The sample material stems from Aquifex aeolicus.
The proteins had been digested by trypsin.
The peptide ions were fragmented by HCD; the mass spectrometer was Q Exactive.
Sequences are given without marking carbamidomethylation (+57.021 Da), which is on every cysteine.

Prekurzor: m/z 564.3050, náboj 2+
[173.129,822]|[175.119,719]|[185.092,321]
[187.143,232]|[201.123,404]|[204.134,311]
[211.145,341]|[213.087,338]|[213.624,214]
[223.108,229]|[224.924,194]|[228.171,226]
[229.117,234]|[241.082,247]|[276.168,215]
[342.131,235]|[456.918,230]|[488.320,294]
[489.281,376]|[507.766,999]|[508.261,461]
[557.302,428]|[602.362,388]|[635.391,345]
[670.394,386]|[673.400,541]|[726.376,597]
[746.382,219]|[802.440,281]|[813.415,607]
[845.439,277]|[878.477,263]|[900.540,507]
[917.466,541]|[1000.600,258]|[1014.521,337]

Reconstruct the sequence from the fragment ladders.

A neutral mass of 1126.595 Da follows from the precursor at m/z 564.3050 with charge 2+.

y ions in order from the C-terminus, measured from water plus a proton (19.018):
y1 175.119: +156.101 = R
y 489.281: +314.162 = a gap (could be K + W, in either order)
y 602.362: +113.081 = L/I
y 673.400: +71.038 = A
y 802.440: +129.040 = E
y 917.466: +115.026 = D
y 1014.521: +97.055 = P
What remains between the final y ion and the whole peptide (MH+)? 113.08 = L/I

The steps fix LPDEAL(314.162 Da)R, where a mass stands for residues that they leave open. Leu and Ile weigh the same, so both are written L.

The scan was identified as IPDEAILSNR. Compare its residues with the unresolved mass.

Gap 314.162 -> LSN (314.159)
The peptide's calculated mass is 1126.598 Da.

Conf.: 99%
Marked peaks: 175.119 y1 | 211.145 b2 | 342.131 internal PDE | 489.281 y4 | 507.766 y9(2+) | 602.362 y5 | 673.400 y6 | 802.440 y7 | 917.466 y8 | 1014.521 y9